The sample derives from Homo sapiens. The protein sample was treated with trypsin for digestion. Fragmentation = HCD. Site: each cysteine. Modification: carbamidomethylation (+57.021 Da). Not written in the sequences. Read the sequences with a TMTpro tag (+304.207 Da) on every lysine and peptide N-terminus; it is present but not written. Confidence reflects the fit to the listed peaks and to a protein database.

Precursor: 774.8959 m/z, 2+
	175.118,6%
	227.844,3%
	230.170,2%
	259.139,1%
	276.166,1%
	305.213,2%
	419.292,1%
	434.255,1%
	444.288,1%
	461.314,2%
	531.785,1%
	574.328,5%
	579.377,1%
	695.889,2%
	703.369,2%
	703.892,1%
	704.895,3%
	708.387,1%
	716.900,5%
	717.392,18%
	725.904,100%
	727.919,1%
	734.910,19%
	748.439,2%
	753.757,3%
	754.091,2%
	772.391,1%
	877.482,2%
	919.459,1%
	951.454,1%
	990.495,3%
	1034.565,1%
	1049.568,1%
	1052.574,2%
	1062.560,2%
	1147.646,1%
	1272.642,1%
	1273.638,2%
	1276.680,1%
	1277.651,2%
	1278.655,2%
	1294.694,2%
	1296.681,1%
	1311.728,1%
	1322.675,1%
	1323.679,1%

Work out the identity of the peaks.
175.118,y1
276.166,y2
574.328,y5
703.369,y6
461.314,b1
259.139,y2-NH3
772.391,y7-H3PO4
919.459,y8-H3PO4
990.495,y9-H3PO4
748.439,b4-H3PO4
877.482,b5-H3PO4
1062.560,b7-H3PO4
531.785,b7-H3PO4(2+)
725.904,p-H3PO4(2+)
305.213,tag ion

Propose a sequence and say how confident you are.
RAFS[Phospho]EGQITR, 99%

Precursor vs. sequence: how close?
We calculate m/z 774.8964, so the error is -0.6 ppm.

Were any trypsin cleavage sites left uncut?
After R1; 1 in total.